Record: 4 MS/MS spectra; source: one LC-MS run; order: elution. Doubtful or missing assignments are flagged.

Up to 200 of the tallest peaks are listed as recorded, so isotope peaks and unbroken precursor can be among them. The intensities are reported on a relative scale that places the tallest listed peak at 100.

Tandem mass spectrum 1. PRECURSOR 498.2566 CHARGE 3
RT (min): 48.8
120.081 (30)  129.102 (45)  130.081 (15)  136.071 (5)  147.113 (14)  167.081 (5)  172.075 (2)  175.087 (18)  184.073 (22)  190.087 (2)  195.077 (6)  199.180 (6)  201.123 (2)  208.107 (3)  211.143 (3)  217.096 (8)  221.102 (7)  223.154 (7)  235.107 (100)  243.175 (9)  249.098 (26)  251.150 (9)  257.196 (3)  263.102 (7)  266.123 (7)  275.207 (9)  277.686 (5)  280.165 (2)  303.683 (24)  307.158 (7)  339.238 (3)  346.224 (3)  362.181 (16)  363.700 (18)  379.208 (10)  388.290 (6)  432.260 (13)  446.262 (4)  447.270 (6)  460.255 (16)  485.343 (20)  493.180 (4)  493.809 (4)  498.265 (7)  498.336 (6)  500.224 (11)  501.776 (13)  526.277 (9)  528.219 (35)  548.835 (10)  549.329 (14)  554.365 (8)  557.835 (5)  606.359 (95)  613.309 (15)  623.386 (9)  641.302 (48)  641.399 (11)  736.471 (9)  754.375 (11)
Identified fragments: 120.08 is imm F, 129.10 is y1-H2O+, 147.11 is y1+, 235.11 is a2+, 243.18 is y4++, 257.20 is y2-H2O+, 263.10 is b2+, 275.21 is y2+, 277.69 is y5-H3PO4++, 339.24 is int. PLK, 379.21 is int. QHL, 388.29 is y3+, 485.34 is y4+, 500.22 is a4+, 526.28 is int. FQHL, 528.22 is b4+, 554.37 is y5-H3PO4+, 613.31 is a5+, 641.30 is b5+, 641.40 is y6-H3PO4+
Peptide: DFQHLISS[Phospho]PLKK
Certainty: 0.95
Species: Homo sapiens

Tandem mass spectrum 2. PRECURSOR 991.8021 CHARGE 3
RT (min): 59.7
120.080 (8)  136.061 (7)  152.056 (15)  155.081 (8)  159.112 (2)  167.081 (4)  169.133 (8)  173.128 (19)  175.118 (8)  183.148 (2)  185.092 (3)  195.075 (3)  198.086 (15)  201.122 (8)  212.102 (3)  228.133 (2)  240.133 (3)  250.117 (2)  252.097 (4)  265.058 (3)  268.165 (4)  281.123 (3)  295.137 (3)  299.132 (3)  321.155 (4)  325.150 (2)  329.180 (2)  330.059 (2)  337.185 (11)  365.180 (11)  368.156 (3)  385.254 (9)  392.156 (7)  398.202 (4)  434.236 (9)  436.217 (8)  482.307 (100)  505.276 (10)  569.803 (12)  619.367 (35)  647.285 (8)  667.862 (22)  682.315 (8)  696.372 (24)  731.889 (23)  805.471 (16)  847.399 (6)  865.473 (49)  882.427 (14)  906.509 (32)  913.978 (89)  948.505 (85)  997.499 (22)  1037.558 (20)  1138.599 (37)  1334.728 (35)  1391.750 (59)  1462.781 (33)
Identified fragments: 155.08 is int. PG, 173.13 is a2+, 175.12 is y1+, 201.12 is b2+, 212.10 is int. PN, 228.13 is int. VQ, 265.06 is int. S[Phospho]P, 268.17 is int. PGL, 281.12 is int. PNS-H2O, 299.13 is int. PNS, 329.18 is b3+, 385.25 is y3+, 398.20 is b4-H3PO4+, 482.31 is y4+, 569.80 is y10++, 619.37 is y5+, 667.86 is y12++, 696.37 is y13++, 731.89 is y14++, 805.47 is y7+, 865.47 is y17++, 882.43 is b9-H3PO4+, 906.51 is y8+, 948.51 is y19-H3PO4++, 997.50 is y19++, 1037.56 is y9+, 1138.60 is y10+, 1334.73 is y12+, 1391.75 is y13+, 1462.78 is y14+
Peptide: TVQS[Phospho]PNSSVPS[Phospho]PGLAGPVTMTSVHPPIR
Certainty: 0.85
Not ruled out: TVQSPNS[Phospho]SVPS[Phospho]PGLAGPVTMTSVHPPIR (confidence 0.10); TVQSPNSS[Phospho]VPS[Phospho]PGLAGPVTMTSVHPPIR (confidence 0.05)
Species: Homo sapiens

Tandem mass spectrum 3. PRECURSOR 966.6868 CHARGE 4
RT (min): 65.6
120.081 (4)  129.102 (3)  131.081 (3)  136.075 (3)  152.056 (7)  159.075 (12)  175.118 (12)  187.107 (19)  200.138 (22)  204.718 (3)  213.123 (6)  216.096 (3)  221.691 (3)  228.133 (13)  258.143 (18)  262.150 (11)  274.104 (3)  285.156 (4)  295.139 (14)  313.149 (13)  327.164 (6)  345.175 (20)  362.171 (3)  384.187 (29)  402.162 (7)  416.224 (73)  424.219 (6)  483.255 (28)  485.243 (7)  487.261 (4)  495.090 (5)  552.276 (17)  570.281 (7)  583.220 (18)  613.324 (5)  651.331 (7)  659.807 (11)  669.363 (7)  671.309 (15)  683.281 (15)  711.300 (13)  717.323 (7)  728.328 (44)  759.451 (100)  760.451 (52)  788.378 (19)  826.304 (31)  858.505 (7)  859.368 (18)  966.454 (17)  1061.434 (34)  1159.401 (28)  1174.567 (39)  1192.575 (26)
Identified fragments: 120.08 is imm F, 131.08 is a2+, 159.08 is b2+, 175.12 is y1+, 187.11 is int. VS, 216.10 is int. NT, 258.14 is b3+, 262.15 is y2+, 274.10 is int. DSA, 285.16 is int. NAV, 295.14 is int. PTN-H2O, 313.15 is int. PTN, 327.16 is b4-H2O+, 345.18 is b4+, 384.19 is int. PTNA, 402.16 is int. DSAQ, 416.22 is y4+, 424.22 is b5-H2O+, 483.26 is int. PTNAV, 485.24 is y5-H3PO4+, 570.28 is int. PTNAVS, 583.22 is y5+, 671.31 is y7-H3PO4+, 728.33 is y8-H3PO4+, 826.30 is y8+, 859.37 is y9-H3PO4+, 1061.43 is y11-H3PO4+, 1159.40 is y11+, 1174.57 is b12-H2O+, 1192.58 is b12+
Peptide: SAVSPSTFNTSIPTNAVSVVSSVDSAQASDMGGES[Phospho]PGSR
Certainty: 0.90
Species: Homo sapiens

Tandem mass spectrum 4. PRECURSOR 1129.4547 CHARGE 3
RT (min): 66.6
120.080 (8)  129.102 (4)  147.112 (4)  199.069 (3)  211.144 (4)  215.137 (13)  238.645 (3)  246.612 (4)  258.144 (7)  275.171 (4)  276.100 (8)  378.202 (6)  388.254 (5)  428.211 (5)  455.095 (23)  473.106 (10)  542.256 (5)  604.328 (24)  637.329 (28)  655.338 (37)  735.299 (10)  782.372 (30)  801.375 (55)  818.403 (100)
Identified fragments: 120.08 is imm F, 129.10 is y1-H2O+, 147.11 is y1+, 211.14 is b2+, 258.14 is y2-NH3+, 275.17 is y2+, 388.25 is y3+, 604.33 is y5+
Peptide: LPPTFFC[Carbamidomethyl]GVC[Carbamidomethyl]S[Phospho]DTDEDNGNGEDFQSELQK
Certainty: 0.20
Not ruled out: LPPT[Phospho]FFC[Carbamidomethyl]GVC[Carbamidomethyl]SDTDEDNGNGEDFQSELQK (confidence 0.20); LPPTFFC[Carbamidomethyl]GVC[Carbamidomethyl]SDT[Phospho]DEDNGNGEDFQSELQK (confidence 0.10)

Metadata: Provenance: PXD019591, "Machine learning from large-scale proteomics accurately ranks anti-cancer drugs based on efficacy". Sample species: Homo sapiens. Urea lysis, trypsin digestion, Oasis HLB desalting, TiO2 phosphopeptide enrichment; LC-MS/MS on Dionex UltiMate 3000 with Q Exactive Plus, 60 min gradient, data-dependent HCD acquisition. Experimental condition: material: cancer cell line. Proteins were digested with trypsin. Instrument = Q Exactive Plus.